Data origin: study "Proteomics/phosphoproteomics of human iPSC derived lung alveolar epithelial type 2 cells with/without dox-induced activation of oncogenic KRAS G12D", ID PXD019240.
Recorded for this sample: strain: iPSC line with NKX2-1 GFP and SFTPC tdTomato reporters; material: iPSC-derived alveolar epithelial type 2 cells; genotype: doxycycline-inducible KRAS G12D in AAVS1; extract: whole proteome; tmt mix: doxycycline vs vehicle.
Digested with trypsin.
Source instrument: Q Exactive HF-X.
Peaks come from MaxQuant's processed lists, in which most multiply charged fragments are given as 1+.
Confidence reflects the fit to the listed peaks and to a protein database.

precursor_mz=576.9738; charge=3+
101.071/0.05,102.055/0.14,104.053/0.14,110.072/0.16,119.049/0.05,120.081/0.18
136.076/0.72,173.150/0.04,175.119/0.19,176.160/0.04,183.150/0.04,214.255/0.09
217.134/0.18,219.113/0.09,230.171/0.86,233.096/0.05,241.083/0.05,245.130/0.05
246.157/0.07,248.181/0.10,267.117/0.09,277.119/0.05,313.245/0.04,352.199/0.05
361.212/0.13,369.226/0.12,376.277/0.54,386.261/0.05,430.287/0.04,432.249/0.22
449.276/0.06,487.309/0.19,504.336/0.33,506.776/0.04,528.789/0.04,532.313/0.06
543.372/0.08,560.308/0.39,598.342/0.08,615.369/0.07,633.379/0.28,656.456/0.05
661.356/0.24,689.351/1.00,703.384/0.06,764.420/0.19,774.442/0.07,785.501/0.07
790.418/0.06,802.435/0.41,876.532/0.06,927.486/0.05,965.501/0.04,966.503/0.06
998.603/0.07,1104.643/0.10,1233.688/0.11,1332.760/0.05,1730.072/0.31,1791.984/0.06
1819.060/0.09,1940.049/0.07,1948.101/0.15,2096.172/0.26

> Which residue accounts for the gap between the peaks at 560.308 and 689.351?
The separation is 129.043, consistent with glutamate (E) at residue mass 129.043.

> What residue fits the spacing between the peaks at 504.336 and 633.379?
Difference 129.043, in line with glutamate (E) (residue mass 129.043).

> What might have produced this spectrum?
{"(tmt)-MAQELYMEQK(tmt)": "99%"}

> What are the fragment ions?
imm. Q 101.071 | imm. E 102.055 | imm. M 104.053 | imm. Y 136.076 | intact tag 230.171 | b1 361.212 | y1 376.277 | b2 432.249 | y2-NH3 487.309 | y2 504.336 | a3 532.313 | b3 560.308 | y3-H2O 615.369 | y3 633.379 | a4 661.356 | b4 689.351 | y4 764.420 | a5 774.442 | b5 802.435 | y5 927.486 | b6 965.501

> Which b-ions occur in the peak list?
b1, b2, b3, b4, b5 and b6.

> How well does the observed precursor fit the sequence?
The computed m/z is 576.9737; the error is therefore +0.2 ppm.

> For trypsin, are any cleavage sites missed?
Count: 0.

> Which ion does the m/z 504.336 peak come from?
m/z: 504.336 | Ion: y2 | Description: the last 2 residues (QK), charge 1+